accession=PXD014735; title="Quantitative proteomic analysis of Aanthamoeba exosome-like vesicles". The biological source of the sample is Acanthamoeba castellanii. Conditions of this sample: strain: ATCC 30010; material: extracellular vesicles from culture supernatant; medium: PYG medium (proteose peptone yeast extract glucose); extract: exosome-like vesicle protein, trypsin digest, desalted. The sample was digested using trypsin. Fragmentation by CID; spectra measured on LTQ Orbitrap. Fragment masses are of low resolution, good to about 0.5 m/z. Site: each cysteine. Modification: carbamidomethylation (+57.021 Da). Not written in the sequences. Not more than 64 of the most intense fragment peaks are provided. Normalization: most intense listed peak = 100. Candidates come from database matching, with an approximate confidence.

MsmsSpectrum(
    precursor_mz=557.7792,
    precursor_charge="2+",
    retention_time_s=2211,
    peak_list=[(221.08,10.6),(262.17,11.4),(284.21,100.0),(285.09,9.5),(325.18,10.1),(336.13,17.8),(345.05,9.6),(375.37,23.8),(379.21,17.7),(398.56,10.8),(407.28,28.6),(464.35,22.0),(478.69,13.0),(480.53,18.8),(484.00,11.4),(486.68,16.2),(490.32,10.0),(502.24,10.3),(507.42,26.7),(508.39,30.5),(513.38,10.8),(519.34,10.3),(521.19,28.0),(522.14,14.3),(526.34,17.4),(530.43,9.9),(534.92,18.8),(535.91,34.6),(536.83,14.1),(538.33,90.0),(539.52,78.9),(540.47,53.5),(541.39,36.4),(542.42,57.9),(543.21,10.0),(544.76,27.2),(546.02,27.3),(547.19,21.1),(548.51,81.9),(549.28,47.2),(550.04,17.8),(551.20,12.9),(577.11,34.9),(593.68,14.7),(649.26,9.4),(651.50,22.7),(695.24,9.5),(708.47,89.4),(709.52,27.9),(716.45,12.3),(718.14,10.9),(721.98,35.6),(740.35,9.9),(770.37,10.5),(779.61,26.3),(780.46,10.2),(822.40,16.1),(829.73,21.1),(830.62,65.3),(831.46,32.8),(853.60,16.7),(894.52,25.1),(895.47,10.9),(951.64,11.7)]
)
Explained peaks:
262.17  y2 +SR
375.37  y3 +L
538.33  y4 +Y
651.50  y5 +L
708.47  y6 +G
779.61  y7 +A
894.52  y8 +D
951.64  y9 +G
221.08  b2 +YG
336.13  b3 +D
407.28  b4 +A
464.35  b5 +G
740.35  b7 +LY
853.60  b8 +L
379.21  a4
548.51  precursor-H2O^2
709.52  y6 isotope
780.46  y7 isotope
895.47  y8 isotope
Suggested sequence: YGDAGLYLSR
Probability: 99%
Molecular formula: C50H75N13O16; Precursor mass error: -1.5 ppm; Bond coverage: 8 of 9; Protein match: Leucine-binding protein domain-containing protein (ACA1_279470, L8H749); Organism: Acanthamoeba castellanii; Measured neutral mass: 1113.544 Da; Termini: one end was not made by the enzyme; Order not fixed by the main ion series: S9-R10